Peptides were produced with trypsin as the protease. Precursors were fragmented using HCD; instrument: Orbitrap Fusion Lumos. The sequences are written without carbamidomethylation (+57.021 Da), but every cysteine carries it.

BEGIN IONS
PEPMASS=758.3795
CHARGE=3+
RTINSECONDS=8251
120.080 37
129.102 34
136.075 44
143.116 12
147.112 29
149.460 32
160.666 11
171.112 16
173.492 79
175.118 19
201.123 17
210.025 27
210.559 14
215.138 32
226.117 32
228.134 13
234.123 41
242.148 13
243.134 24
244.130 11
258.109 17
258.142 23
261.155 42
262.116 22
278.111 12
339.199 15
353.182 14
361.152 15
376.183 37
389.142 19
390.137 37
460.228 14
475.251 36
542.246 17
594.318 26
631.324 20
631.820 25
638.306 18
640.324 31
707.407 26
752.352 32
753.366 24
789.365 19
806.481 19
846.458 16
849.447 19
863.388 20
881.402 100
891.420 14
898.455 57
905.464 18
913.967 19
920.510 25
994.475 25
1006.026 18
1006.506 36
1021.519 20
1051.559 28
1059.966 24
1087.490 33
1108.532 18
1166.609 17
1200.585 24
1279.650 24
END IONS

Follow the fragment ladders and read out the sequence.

Precursor record: m/z 758.3795 | charge 3+ | neutral mass 2272.117 Da.

y series read C-terminus first; origin at water plus a proton (19.018):
y1 147.112: +128.094 = K
y2 261.155: +114.043 = N
y3 376.183: +115.028 = D
y4 475.251: +99.068 = V
y5 638.306: +163.055 = Y
y6 752.352: +114.046 = N
y7 881.402: +129.050 = E
y8 994.475: +113.073 = L/I
y9 1108.532: +114.057 = N
Subtract the last y ion from the whole peptide (MH+): 1164.59 = a gap of unknown composition

Stepping through the b ions from the N-terminus, beginning from a proton (1.007):
b2 243.134: +242.127 = perhaps E + L/I, or K + N (order unknown)
b? 594.318: +351.184 = a gap of unknown composition
b? 707.407: +113.089 = L/I
b? 806.481: +99.074 = V
b? 920.510: +114.029 = N
b? 1051.559: +131.049 = M
b? 1279.650: +228.091 = perhaps M + P, or N + N (order unknown)

b 1051.559 plus y 1108.532 differs from the neutral mass plus two protons by 114.04 = N

The steps fix <gap 242.127><gap 351.184>LVNMNNLENYVDNK, where a mass stands for residues that they leave open. L = Leu or Ile.

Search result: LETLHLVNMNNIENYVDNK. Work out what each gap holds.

LE accounts for the 242.127 gap (calc. 242.127).
TLH accounts for the 351.184 gap (calc. 351.191).
Calculated mass 2272.116 Da; observed 2272.117 Da.

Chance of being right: 0.99
Ions assigned:
y1 147.112
y2 261.155
y3 376.183
y4 475.251
y5 638.306
y6 752.352
y7 881.402
y8 994.475
y9 1108.532
b2 243.134
b5 594.318
b6 707.407
b7 806.481
b8 920.510
b9 1051.559
b11 1279.650
b11++ 640.324
y1-H2O 129.102
y2-NH3 244.130
y7-H2O 863.388
b11-H2O++ 631.324
b11-NH3++ 631.820
b15-NH3++ 891.420
a2 215.138
int NI 228.134
int NY 278.111
immonium Y 136.075